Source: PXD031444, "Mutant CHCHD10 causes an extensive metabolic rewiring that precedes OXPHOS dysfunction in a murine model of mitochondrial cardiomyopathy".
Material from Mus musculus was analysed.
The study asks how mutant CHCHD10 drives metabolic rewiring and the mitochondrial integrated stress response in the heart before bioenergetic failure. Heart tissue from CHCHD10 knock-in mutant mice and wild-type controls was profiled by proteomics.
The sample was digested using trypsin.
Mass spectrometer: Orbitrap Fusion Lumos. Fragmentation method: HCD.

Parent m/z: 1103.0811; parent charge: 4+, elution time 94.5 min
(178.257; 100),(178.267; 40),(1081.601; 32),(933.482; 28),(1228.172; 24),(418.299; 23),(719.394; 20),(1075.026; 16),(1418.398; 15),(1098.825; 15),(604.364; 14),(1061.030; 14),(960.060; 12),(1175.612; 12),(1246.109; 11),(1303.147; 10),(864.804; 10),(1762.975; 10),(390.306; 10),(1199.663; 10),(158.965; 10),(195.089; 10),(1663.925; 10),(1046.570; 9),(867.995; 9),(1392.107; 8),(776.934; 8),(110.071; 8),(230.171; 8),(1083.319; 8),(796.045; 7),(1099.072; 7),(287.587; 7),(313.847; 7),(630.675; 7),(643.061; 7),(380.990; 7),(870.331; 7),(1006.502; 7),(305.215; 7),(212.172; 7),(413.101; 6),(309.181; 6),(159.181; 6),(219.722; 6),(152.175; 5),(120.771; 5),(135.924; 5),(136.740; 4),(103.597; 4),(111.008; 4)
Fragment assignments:
867.995: y(13)++
960.060: y(15)++ +LA
1081.601: y(18)++ +GAD
1199.663: y(20)++ +HV
1228.172: y(21)++ +G
864.804: y(22)+++ +H
418.299: b(1) +[TMTpro]-L
604.364: b(3) +AD
719.394: b(4) +D
933.482: b(6) +VD
1046.570: b(7) +L
1175.612: b(8) +E
1006.502: b(16)++
1075.026: b(17)++ +H
1246.109: b(21)++
390.306: a(1)
1098.825: prec-NH3++++
195.089: int(HG)
110.071: imm(H)
305.215: whole tag
1099.072: prec-NH3++++ isotope
First choice: [TMTpro]-LADDVDLEQVANETHGHVGADLAALC[Carbamidomethyl]SEAALQAIRK[TMTpro] (0.90)
Elemental formula: C176[13C]14H312N50[15N]4O63S; Calculated monoisotopic mass: 4408.2942 Da; Mass error: +0.2 ppm; Explained intensity: 46%; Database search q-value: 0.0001; From protein: Transitional endoplasmic reticulum ATPase (Vcp, Q01853)